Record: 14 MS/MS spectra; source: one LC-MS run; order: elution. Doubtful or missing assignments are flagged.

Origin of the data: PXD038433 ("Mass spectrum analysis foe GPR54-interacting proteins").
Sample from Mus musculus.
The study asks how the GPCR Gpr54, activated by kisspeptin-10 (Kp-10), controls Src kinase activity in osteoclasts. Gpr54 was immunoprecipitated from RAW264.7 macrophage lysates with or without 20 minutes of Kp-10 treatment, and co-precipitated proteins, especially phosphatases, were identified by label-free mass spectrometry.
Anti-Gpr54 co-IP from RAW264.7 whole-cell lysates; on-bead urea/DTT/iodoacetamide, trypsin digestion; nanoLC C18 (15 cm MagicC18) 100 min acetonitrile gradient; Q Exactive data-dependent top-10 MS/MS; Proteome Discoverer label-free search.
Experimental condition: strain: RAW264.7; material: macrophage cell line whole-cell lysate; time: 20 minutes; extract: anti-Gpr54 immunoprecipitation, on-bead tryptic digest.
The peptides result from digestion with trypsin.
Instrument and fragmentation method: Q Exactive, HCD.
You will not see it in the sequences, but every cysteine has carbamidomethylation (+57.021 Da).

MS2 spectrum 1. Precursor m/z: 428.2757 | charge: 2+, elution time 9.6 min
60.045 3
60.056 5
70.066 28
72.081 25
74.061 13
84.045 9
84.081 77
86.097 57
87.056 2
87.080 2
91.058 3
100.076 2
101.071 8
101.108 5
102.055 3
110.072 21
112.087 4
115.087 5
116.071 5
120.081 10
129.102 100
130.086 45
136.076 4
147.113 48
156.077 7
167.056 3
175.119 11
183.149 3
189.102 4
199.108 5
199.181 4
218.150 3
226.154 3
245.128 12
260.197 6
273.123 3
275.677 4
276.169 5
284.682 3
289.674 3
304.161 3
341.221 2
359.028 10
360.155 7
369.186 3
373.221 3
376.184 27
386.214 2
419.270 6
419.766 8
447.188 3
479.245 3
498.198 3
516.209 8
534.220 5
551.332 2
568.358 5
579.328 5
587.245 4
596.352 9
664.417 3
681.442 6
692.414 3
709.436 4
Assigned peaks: Imm-P at 70.066, Imm-T at 74.061, Imm-Q-17 at 84.045, Imm-K-17 at 84.081, Imm-L/I at 86.097, a1 at 101.071, Imm-K at 101.108, Imm-R-17 at 112.087, y1-18 at 129.102, y1-17 at 130.086, y1 at 147.113, y2 at 260.197, b5-18(2+) at 289.674, b3-17 at 369.186, b3 at 386.214, p-18(2+) at 419.270, a5 at 568.358, b5-17 at 579.328, b5 at 596.352, a6 at 681.442, b6-17 at 692.414, b6 at 709.436
Rank 1: QTRPILK
Match probability: 0.60
Also possible: none of these [0.40]

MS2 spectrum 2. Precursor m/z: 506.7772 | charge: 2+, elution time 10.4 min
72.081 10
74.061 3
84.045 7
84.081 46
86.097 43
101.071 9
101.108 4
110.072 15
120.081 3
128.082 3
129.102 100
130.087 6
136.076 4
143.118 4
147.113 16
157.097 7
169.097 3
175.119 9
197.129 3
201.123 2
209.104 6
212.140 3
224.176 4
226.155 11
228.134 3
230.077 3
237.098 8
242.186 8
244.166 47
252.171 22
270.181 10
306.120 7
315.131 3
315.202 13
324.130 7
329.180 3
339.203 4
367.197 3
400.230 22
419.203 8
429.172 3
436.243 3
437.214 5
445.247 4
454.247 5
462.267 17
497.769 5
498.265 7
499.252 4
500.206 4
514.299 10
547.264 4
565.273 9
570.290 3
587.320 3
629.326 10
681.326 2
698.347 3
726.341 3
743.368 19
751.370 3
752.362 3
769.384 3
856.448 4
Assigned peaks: Imm-Q-17 at 84.045, Imm-K-17 at 84.081, Imm-L/I at 86.097, Imm-Q at 101.071, Imm-K at 101.108, a1 at 129.102, y1-17 at 130.087, y1 at 147.113, b1 at 157.097, int AP at 169.097, y2-18 at 226.155, int LN at 228.134, int ND at 230.077, a2 at 242.186, y2 at 244.166, b2-18 at 252.171, b2 at 270.181, int DAQ at 315.131, y3 at 315.202, b3-17 at 367.197, int NDAQ at 429.172, p-18(2+) at 497.769, p-17(2+) at 498.265, b4 at 499.252, y5 at 514.299, b5 at 570.290, y6 at 629.326, b6-17 at 681.326, b6 at 698.347, y7-17 at 726.341, y7 at 743.368, b7-18 at 751.370, b7-17 at 752.362, b7 at 769.384, y8 at 856.448
Rank 1: (fo)-KLNDAQAPK
Match probability: 0.90

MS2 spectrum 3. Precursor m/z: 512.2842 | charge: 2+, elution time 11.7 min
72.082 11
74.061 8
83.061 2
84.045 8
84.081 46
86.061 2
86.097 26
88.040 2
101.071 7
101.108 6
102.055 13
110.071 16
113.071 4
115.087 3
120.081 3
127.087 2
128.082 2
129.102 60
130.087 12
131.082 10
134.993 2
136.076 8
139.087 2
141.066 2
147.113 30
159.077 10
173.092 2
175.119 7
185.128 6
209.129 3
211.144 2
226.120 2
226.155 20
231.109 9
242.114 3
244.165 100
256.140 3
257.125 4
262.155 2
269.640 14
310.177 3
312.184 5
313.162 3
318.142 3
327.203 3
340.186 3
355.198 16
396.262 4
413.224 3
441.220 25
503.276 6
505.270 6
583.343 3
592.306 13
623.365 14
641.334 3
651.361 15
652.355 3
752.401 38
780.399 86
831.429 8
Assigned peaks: Imm-E-18 at 84.045, Imm-K-17 at 84.081, Imm-L/I at 86.097, Imm-Q at 101.071, Imm-K at 101.108, Imm-E at 102.055, y1-18 at 129.102, y1-17 at 130.087, y1 at 147.113, int PL at 211.144, int QP at 226.120, y2-18 at 226.155, y2 at 244.165, b2 at 256.140, b5(2+) at 269.640, b3 at 313.162, int PLE at 340.186, y3-18 at 355.198, a4 at 413.224, b4 at 441.220, p-18(2+) at 503.276, y5 at 583.343, a6 at 623.365, b6 at 651.361, a7 at 752.401, b7 at 780.399
Rank 1: (fo)-ARGQPLEPK
Match probability: 0.70
Also possible: none of these [0.30]

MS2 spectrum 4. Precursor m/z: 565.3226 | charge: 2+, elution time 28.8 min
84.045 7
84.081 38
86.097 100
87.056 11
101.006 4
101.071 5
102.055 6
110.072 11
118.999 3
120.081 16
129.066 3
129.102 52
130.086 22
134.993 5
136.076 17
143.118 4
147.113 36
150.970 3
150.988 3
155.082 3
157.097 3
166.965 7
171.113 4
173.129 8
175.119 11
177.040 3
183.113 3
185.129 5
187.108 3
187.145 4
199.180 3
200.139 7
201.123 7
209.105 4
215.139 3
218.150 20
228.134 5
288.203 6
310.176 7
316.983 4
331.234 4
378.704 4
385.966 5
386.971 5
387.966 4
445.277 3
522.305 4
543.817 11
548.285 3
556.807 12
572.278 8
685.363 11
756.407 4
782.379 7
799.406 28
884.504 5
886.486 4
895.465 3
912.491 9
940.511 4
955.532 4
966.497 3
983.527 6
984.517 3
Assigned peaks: Imm-K-17 at 84.081, Imm-L/I at 86.097, Imm-N at 87.056, y1-18 at 129.102, y1-17 at 130.086, y1 at 147.113, int LA at 185.129, y2-18 at 200.139, y2-17 at 201.123, y2 at 218.150, int IN at 228.134, y3 at 331.234, y4 at 445.277, p-17(2+) at 556.807, b5 at 572.278, b6 at 685.363, b7-17 at 782.379, b7 at 799.406, b8-17 at 895.465, b8 at 912.491, a9 at 955.532, b9-17 at 966.497, b9 at 983.527
Rank 1: (carb)-SGRDLINLAK
Match probability: 0.55
Also possible: none of these [0.45]

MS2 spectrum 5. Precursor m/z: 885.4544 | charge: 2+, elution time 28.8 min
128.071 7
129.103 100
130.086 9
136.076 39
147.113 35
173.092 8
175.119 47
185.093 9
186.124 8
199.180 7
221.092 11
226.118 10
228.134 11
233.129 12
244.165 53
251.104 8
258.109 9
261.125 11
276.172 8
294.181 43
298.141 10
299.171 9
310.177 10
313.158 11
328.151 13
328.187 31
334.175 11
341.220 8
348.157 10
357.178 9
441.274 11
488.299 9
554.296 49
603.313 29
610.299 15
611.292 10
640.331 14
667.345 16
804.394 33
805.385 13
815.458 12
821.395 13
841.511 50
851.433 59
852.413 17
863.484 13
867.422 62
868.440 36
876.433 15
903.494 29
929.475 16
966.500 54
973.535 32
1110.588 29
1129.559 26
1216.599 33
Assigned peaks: y1-18 at 129.103, y1-17 at 130.086, Imm-Y at 136.076, y1 at 147.113, y2-18 at 276.172, y2 at 294.181, int PAE at 298.141, b2 at 313.158, int YSP at 348.157, y4 at 554.296, b5 at 610.299, y6 at 804.394, p-18(2+) at 876.433, b8 at 966.500, b9 at 1129.559, b10 at 1216.599
Rank 1: (fo)-QRPAEIKDYSPYFK
Match probability: 0.80
Also possible: none of these [0.20]

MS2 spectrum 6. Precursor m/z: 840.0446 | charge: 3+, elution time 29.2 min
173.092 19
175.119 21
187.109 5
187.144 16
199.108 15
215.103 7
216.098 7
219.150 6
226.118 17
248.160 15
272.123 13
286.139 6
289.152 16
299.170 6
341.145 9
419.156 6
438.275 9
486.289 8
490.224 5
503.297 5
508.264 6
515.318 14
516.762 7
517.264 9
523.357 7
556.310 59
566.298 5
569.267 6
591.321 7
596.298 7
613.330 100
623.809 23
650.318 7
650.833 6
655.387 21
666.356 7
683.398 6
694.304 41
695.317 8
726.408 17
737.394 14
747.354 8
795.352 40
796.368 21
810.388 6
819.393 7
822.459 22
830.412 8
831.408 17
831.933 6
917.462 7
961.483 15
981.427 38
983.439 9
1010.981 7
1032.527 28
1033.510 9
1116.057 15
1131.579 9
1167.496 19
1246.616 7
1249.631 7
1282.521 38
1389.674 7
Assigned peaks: a2 at 219.150, y2 at 248.160, int GVD at 272.123, b4 at 503.297, b10(2+) at 569.267, b5 at 666.356, y6 at 694.304, b6 at 737.394, y7 at 795.352, y8 at 981.427, y10 at 1167.496, y11 at 1282.521
Rank 1: VFKQYANDNGVDGEWTYD(-h2o)DATK
Match probability: 0.20
Also possible: VFKQYANDNGVDGEWTYDD(-h2o)ATK [0.20]; none of these [0.60]

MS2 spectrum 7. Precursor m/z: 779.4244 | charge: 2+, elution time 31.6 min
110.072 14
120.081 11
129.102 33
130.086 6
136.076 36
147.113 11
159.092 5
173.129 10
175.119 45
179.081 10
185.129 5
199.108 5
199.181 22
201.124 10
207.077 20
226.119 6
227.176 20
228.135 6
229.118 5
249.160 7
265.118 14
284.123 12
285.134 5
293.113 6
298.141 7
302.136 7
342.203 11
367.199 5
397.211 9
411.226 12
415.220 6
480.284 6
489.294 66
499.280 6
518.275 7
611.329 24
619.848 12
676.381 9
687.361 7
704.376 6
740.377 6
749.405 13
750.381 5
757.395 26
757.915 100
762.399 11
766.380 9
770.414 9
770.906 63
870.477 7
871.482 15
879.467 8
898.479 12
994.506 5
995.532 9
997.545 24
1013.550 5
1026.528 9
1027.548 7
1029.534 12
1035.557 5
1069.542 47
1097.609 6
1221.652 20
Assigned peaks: Imm-Y at 136.076, Imm-W at 159.092, y1 at 175.119, a1 at 179.081, int LD-28 at 201.124, b1 at 207.077, int LD at 229.118, y3 at 489.294, y10-17(2+) at 611.329, y10(2+) at 619.848, y11(2+) at 676.381, b5 at 687.361, p-18(2+) at 770.414, p-17(2+) at 770.906, y7 at 871.482, b9 at 1069.542, y10-17 at 1221.652
Rank 1: (carb)-YIPNRGPLDKWR
Match probability: 0.40
Also possible: none of these [0.60]

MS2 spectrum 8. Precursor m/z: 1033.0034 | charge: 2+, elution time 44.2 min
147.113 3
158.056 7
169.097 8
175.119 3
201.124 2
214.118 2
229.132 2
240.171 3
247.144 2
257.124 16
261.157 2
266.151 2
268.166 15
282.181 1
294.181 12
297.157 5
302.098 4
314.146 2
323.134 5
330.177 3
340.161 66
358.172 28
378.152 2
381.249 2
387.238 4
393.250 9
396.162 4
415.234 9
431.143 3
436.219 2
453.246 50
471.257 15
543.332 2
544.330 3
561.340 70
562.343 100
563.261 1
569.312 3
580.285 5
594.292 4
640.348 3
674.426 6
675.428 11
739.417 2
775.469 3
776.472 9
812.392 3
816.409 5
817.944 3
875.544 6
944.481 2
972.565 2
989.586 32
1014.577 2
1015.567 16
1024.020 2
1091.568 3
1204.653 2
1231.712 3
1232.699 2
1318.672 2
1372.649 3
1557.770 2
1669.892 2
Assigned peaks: y1 at 147.113, b1 at 158.056, y2 at 261.157, b3-18 at 378.152, b3 at 396.162, b5-17 at 563.261, b5 at 580.285, y5 at 594.292, y7 at 812.392, y13 at 1372.649
Rank 1: (carb)-NHTLALTDTGSVFAFGENK
Match probability: 0.40
Also possible: none of these [0.60]

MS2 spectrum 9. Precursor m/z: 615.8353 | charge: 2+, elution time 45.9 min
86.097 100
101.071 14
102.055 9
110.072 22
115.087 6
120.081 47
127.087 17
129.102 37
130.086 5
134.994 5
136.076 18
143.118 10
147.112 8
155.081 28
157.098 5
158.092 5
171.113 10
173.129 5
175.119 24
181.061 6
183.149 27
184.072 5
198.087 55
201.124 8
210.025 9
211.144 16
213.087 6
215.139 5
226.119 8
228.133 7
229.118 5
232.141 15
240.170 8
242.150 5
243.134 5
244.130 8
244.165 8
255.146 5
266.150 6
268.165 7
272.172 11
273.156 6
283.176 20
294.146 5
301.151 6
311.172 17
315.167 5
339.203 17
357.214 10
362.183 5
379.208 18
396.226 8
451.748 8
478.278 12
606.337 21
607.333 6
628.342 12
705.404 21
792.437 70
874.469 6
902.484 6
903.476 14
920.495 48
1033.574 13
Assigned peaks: Imm-L/I at 86.097, Imm-Q at 101.071, Imm-F at 120.081, y1-17 at 158.092, y1 at 175.119, int PL-28 at 183.149, b2 at 198.087, int PL at 211.144, int VQ at 228.133, y2 at 232.141, int LQ at 242.150, a3 at 283.176, b3 at 311.172, int QSV at 315.167, int PLQ at 339.203, y3-17 at 362.183, y3 at 379.208, y8-18(2+) at 451.748, y4 at 478.278, y5 at 606.337, y6 at 705.404, y7 at 792.437, y8-18 at 902.484, y8-17 at 903.476, y8 at 920.495, y9 at 1033.574
Rank 1: (carb)-GPLQSVQVFGR
Match probability: 0.75
Also possible: none of these [0.25]

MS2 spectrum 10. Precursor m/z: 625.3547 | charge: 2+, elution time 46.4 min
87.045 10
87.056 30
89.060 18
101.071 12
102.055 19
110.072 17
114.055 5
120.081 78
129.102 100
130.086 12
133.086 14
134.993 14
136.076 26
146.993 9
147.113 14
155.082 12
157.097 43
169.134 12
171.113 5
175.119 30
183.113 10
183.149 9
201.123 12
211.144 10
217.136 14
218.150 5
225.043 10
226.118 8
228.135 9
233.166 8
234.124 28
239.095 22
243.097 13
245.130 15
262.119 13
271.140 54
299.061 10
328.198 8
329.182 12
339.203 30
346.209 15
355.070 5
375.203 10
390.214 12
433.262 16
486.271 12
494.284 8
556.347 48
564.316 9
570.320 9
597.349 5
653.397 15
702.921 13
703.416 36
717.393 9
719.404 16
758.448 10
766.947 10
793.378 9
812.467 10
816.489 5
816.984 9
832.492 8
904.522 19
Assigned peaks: -
Rank 1: not identified

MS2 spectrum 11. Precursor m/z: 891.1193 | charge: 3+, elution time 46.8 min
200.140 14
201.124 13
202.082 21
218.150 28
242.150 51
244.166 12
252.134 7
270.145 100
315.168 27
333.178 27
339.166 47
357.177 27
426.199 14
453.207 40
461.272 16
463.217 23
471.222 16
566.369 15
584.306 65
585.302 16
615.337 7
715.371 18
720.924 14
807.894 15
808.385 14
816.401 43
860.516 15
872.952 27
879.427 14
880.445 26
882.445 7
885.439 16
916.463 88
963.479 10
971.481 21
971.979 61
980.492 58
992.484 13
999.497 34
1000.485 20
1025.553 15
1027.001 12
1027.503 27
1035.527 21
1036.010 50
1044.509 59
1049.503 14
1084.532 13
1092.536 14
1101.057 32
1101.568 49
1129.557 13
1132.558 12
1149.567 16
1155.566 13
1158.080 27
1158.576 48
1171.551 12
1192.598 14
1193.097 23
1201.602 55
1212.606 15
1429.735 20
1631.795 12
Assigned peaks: y2-18 at 200.140, y2-17 at 201.124, int SN at 202.082, y2 at 218.150, a2 at 242.150, b2-18 at 252.134, b2 at 270.145, y3-18 at 315.168, y3 at 333.178, b3-18 at 339.166, b3 at 357.177, b4-18 at 453.207, y4 at 461.272, b4 at 471.222, b5 at 584.306, y11(2+) at 615.337, y13(2+) at 715.371, y15-17(2+) at 807.894, y15(2+) at 816.401, y16(2+) at 872.952, p-17(3+) at 885.439, y17(2+) at 916.463, y18-18(2+) at 971.481, y18-17(2+) at 971.979, y18(2+) at 980.492, y19-18(2+) at 1035.527, y19-17(2+) at 1036.010, y19(2+) at 1044.509, b19(2+) at 1049.503, y20-17(2+) at 1092.536, y20(2+) at 1101.057, y20(2+) 13C at 1101.568, y21-17(2+) at 1149.567, y21(2+) at 1158.080, y21(2+) 13C at 1158.576, y22-18(2+) at 1192.598, y22-17(2+) at 1193.097, y22(2+) at 1201.602, y13 at 1429.735, y15 at 1631.795
Rank 1: (fo)-QISNLQQSISDAEQRGENALKDAK
Match probability: 0.90

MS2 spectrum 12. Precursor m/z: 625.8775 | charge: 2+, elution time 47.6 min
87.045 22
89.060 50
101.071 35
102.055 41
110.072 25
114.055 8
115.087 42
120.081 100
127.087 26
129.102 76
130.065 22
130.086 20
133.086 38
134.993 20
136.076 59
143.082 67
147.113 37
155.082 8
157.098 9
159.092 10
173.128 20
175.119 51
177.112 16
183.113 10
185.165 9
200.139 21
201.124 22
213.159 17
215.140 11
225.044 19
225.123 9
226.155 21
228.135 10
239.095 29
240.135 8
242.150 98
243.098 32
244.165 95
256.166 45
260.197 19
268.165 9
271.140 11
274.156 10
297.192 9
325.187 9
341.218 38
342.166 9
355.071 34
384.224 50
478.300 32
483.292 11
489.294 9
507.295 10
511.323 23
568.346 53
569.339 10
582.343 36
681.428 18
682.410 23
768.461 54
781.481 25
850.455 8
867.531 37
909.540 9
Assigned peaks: Imm-Q at 101.071, a1 at 115.087, y1-18 at 129.102, y1-17 at 130.086, b1 at 143.082, y1 at 147.113, y2-18 at 226.155, y2 at 244.165, b2 at 256.166, int IGP at 268.165, int IGPG at 325.187, y7(2+) at 341.218, b3 at 384.224, b4 at 483.292, y10-18(2+) at 489.294, y5 at 511.323, y6 at 568.346, y7 at 681.428, y8 at 768.461, y9 at 867.531
Rank 1: (carb)-VLQVSIGPGLPK
Match probability: 0.90

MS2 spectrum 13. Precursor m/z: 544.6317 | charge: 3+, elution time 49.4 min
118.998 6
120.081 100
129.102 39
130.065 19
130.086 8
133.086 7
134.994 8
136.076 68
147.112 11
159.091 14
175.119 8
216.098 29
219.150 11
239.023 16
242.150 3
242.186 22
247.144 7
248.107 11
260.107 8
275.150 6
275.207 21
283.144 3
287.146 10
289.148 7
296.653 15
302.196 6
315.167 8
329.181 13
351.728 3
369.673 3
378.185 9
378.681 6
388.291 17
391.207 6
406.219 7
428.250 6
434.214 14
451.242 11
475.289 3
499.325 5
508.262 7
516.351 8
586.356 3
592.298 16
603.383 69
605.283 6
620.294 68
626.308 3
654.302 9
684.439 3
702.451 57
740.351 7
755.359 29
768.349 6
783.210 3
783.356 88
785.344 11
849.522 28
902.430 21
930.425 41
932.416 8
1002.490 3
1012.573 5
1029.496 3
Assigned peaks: Imm-F at 120.081, y1-18 at 129.102, y1-17 at 130.086, Imm-Y at 136.076, y1 at 147.112, Imm-W at 159.091, int SQ at 216.098, int FV-28 at 219.150, int QL at 242.150, int LK at 242.186, int FV at 247.144, y2 at 275.207, b2 at 287.146, y5(2+) at 302.196, int VSQ at 315.167, int SQL at 329.181, y6(2+) at 351.728, y3 at 388.291, a3 at 406.219, int VSQL at 428.250, b3 at 434.214, y4-17 at 499.325, y4 at 516.351, y5-17 at 586.356, a4 at 592.298, y5 at 603.383, b4 at 620.294, y6-18 at 684.439, y6 at 702.451, a5 at 755.359, b5 at 783.356, y7 at 849.522, a6 at 902.430, b6 at 930.425, y8 at 1012.573, b7 at 1029.496
Rank 1: (carb)-SRFWYFVSQLKK
Match probability: 0.80
Also possible: none of these [0.20]

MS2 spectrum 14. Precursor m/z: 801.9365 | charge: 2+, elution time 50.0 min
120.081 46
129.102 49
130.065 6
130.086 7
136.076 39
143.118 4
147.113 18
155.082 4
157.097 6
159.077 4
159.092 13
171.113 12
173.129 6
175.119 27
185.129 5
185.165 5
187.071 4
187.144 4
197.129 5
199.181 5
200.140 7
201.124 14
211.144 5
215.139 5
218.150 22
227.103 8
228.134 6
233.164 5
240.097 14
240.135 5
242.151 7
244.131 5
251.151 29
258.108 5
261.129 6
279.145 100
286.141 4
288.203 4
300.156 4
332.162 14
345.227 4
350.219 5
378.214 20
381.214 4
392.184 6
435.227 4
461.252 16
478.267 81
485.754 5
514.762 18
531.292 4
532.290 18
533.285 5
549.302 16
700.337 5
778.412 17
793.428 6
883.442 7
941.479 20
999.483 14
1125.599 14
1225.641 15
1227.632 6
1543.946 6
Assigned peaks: y1-18 at 129.102, y1-17 at 130.086, Imm-Y at 136.076, y1 at 147.113, int AL at 185.129, y2-18 at 200.140, y2-17 at 201.124, y2 at 218.150, a2 at 251.151, b2 at 279.145, int ALD at 300.156, int APY at 332.162, a3 at 350.219, b3 at 378.214, y3 at 381.214, int LDY at 392.184, b4-18 at 461.252, y4 at 478.267, b5-18 at 532.290, y5 at 549.302, b7 at 778.412, b8 at 941.479, b10 at 1125.599, y11 at 1225.641
Rank 1: (fo)-LHVTALDYLAPYAK
Match probability: 0.90